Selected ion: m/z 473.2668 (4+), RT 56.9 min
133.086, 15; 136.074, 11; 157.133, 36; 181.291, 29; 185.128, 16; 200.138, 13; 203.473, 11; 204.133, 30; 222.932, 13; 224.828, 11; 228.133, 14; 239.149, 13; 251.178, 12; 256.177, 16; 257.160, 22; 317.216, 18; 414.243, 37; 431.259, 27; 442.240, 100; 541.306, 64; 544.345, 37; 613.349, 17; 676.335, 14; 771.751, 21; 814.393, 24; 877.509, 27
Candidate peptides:
1. VRGEVASDAKSFVLNLGK	firm
PTMs: none
Formula: C83H140N24O26
Calculated mass: 1889.0371 Da
Error: +0.5 ppm
Intensity explained: 65%
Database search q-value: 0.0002
Protein match: Galectin-1 (Lgals1, P16045)
Protein positions: 20-37
Neutral mass: 1889.038 Da
Residues whose order the peaks leave open: V1-R2, G3-E4, A6-D8, A9-K10, S11-V13, G17-K18
Peak identities: 204.133 = y2, 317.216 = y3, 431.259 = y4, 544.345 = y5, 877.509 = y8, 256.177 = b2, 442.240 = b4, 541.306 = b5, 814.393 = b8, 239.149 = b2-NH3, 414.243 = a4, 200.138 = internal-AK, 228.133 = internal-LN

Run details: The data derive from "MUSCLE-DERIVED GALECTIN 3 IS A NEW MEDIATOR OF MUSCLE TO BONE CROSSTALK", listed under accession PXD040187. Source species: Mus musculus. The study asks whether galectin-3 released by differentiating or mechanically strained muscle cells acts as a myokine that impairs osteoblast differentiation. Proteomics covered secretomes of differentiating C2C12 myoblasts and lysates of MC-3T3 osteoblast progenitors differentiated for 0 or 3 days with or without recombinant galectin-3. Digestion: trypsin. The instrument was Q Exactive.